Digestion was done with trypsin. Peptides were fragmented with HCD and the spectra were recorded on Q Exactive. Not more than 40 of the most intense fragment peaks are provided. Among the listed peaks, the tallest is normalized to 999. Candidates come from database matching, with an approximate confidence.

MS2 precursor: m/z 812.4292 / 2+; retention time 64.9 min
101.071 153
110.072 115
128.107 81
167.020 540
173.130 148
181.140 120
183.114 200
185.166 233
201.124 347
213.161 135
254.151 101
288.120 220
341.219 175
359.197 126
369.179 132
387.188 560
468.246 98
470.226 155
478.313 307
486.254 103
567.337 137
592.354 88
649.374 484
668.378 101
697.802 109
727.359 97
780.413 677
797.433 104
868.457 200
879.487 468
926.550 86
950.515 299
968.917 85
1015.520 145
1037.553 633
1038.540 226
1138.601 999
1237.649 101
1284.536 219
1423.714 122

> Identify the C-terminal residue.
Arginine (R).

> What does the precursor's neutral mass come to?
Mass (neutral) 1622.844 Da, computed as (m/z − 1.00728) × 2.

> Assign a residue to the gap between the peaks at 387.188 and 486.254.
The two peaks differ by 99.066; this matches valine (V), residue mass 99.068.

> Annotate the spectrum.
181.14,y1
478.31,y4
592.35,y5
649.37,y6
780.41,y7
879.49,y8
950.52,y9
1037.55,y10
1138.60,y11
1237.65,y12
1423.71,y14
201.12,b2
387.19,b4
486.25,b5
183.11,b2-H2O
254.15,b3-H2O
369.18,b4-H2O
468.25,b5-H2O
727.36,b8-H2O
173.13,a2
288.12,internal TAD

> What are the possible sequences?
1. VTADVTSAVMGNPVTR(+6) | 99%